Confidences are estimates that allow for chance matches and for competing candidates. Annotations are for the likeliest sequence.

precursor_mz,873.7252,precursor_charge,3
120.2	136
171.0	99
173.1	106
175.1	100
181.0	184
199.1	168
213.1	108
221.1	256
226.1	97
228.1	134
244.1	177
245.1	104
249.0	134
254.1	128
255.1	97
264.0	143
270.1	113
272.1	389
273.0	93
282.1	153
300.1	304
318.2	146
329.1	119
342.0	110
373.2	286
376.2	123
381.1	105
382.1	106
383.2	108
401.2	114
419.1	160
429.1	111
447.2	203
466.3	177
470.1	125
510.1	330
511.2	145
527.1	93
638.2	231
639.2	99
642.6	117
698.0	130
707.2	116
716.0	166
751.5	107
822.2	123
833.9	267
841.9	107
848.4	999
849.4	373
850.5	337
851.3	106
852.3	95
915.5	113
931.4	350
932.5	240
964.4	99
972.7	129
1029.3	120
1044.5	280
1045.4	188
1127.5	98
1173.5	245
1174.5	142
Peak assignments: 848.4: y7; 272.1: y2; 849.4: y7 iso1; 931.4: y8-98; 510.1: y4; 300.1: b3-18; 373.2: y3; 1044.5: y9-98; 1173.5: y10-98; 932.5: y8-98 iso1; 638.2: y5; 447.2: b4-18; 1045.4: y9-98 iso1; 199.1: b2-18; 716.0: y12-98^2+; 318.2: b3; 511.2: y4 iso1; 120.2: F immonium; 254.1: y2-18; 376.2: y6^2+; 1029.3: y8; 751.5: y6; 175.1: y1; 639.2: y5 iso1
Best candidate: ESTFLDEGPDEQEIT[Phospho]PLQHTPR (99%)
PTMs: phosphorylation on T15
Elemental formula: C109H168N29O44P
Monoisotopic mass: 2618.1538 Da
Mass error: +0.0 ppm
Intensity explained: 52%
Species: Rattus norvegicus
Observed mass: 2618.154 Da
Residues the ladder does not order: E1-T3, F4-I14

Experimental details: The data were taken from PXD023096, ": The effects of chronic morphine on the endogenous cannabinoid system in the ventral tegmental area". The specimen is from Rattus norvegicus. Recorded for this sample: strain: Sprague Dawley; material: ventral tegmental area tissue; extract: RIPA lysate, SDS-PAGE in-gel trypsin digest. Instrument: Orbitrap Fusion Lumos. Fragment m/z values are accurate only to about 0.5.